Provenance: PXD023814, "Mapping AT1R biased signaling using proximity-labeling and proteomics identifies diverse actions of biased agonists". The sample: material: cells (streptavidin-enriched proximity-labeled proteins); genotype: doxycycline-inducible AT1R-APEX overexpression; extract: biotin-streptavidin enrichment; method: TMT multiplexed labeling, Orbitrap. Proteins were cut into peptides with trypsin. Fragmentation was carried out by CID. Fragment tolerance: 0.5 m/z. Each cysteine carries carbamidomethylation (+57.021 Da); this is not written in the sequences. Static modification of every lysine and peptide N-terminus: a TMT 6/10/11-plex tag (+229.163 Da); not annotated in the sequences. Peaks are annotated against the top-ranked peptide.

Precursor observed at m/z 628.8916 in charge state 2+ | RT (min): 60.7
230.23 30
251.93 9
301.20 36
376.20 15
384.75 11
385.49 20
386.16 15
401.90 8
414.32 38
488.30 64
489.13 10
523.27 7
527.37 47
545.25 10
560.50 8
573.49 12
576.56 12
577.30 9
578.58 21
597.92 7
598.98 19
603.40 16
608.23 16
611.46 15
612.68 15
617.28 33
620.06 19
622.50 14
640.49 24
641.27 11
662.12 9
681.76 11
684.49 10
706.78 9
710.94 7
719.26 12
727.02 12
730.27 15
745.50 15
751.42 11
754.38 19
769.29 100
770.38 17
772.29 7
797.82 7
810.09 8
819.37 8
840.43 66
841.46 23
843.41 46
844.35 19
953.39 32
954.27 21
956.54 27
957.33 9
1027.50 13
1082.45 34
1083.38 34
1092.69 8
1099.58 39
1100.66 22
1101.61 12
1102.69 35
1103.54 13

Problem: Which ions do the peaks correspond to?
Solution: y4+ 488.30 | y5+ +E 617.28 | y6+ +L 730.27 | y7+ +L 843.41 | y8+ +I 956.54 | b1+ +A 301.20 | b2+ +I 414.32 | b3+ +L 527.37 | b4+ +L 640.49 | b5+ +E 769.29 | b6+ +A 840.43 | b7+ +I 953.39 | b8+ +E 1082.45 | b4-H2O+ 622.50 | b5-H2O+ 751.42 | a2+ 386.16 | precursor-H2O++ 620.06 | y4+ isotope 489.13 | b5+ isotope 770.38 | b6+ isotope 841.46 | y7+ isotope 844.35 | b7+ isotope 954.27

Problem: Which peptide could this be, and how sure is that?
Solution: AILLEAIER, confident